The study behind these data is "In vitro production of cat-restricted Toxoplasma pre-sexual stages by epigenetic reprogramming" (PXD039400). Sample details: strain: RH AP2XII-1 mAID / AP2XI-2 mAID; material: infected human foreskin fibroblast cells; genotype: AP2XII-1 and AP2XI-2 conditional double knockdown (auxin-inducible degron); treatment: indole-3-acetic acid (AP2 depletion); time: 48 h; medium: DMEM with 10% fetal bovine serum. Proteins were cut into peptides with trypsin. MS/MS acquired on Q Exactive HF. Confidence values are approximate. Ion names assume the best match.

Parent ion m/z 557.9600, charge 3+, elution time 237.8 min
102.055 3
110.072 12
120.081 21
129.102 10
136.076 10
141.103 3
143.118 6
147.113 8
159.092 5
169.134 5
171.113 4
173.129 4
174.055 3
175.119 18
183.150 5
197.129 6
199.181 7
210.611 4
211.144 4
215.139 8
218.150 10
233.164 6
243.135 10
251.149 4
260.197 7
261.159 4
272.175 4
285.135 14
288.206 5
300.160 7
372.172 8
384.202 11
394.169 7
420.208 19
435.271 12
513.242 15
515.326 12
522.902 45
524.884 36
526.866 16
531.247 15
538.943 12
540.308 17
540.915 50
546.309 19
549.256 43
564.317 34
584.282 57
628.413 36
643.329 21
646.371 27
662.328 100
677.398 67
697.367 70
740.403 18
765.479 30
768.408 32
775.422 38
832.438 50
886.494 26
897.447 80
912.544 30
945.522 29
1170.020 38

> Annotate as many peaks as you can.
- 662.328: y6
- 897.447: b8
- 697.367: b6
- 584.282: b5
- 549.256: y5
- 775.422: y7
- 768.408: b7
- 120.081: imm F
- 420.208: y4
- 513.242: b4
- 531.247: y5-H2O
- 285.135: b2
- 110.072: imm H
- 384.202: b3
- 218.150: y2
- 243.135: int(EL)
- 129.102: y1-H2O
- 215.139: int(EL-CO)
- 147.113: y1
- 210.611: y4++
- 102.055: imm E

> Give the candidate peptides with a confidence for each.
FHVEALAELLESDAK, 99%

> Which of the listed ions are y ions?
y1, y2, y4, y5, y6 and y7.

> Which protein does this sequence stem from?
Eukaryotic peptide chain release factor subunit 1 (TGVEG_304710, V4YYZ4, Toxoplasma gondii), residues 514 to 528 (not unique: other genes encoding it, 1).

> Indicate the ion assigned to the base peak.
Ion: y6. m/z: 662.328. Corresponds to the last 6 residues (LESDAK), charge 1+.